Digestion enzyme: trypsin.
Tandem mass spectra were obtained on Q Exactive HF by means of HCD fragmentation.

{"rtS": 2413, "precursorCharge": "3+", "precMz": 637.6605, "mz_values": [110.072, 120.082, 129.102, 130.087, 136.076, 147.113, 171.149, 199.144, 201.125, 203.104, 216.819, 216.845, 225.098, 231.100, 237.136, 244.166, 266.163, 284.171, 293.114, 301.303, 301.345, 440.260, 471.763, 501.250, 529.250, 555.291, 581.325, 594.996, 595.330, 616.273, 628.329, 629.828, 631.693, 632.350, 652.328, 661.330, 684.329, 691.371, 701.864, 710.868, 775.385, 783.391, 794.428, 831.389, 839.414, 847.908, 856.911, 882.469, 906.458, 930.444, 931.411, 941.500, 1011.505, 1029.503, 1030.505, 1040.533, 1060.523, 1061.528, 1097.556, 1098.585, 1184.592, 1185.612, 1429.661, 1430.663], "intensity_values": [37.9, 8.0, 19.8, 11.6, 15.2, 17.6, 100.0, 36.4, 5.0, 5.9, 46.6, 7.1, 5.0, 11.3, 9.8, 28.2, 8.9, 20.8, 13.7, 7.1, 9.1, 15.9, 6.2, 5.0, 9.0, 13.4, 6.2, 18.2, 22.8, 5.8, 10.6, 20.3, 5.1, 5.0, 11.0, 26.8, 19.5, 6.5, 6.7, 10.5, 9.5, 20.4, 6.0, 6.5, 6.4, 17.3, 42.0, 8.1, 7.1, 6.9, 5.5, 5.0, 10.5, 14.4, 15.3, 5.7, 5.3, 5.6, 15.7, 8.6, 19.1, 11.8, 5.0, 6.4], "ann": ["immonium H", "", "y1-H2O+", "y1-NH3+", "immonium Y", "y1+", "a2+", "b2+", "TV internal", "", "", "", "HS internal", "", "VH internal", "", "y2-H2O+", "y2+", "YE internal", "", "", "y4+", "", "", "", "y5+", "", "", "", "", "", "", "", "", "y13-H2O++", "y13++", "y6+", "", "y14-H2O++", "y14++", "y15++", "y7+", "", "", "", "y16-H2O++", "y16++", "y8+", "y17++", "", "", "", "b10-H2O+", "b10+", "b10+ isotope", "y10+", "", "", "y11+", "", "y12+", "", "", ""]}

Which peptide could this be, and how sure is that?
VVYEVHSGGTVVEN(deam)GVHK - 0.99

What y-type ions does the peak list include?
y1, y2, y4, y5, y6, y7, y8, y10, y11, y12, y13, y14, y15, y16 and y17.

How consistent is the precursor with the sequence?
We calculate m/z 637.6584, so the error is +3.3 ppm.

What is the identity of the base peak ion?
The m/z 171.149 peak is a2+, meaning the first 2 residues (VV), charge 1+, minus CO.